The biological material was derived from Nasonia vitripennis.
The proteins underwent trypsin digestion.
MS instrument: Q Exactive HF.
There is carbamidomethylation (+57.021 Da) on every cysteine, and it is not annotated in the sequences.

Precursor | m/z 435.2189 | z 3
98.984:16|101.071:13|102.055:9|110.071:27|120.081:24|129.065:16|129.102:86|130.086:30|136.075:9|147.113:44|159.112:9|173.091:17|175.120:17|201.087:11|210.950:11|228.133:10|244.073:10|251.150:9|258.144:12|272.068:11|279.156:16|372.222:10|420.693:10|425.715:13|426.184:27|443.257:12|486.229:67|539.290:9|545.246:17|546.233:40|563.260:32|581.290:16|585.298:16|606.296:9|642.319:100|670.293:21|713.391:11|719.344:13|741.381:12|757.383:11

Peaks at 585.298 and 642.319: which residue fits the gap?
Observed difference: 57.021. Matching residue: glycine (G). Residue mass: 57.021.

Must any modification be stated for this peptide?
No modification to report.

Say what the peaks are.
y1 147.113; y4 563.260; y6 719.344; b4 486.229; b5 585.298; b6 642.319; b7 741.381; y1-H2O 129.102; y1-NH3 130.086; y2-NH3 258.144; y4-H2O 545.246; y4-NH3 546.233; b2-NH3^2 120.081; a7 713.391; int. VQ 228.133; imm(Q) 101.071

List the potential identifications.
VRDDVGVQCQK (0.99)

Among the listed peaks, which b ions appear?
b4, b5, b6 and b7.

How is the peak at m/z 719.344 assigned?
m/z 719.344 is due to y6, that is, the last 6 residues (GVQCQK), charge 1+.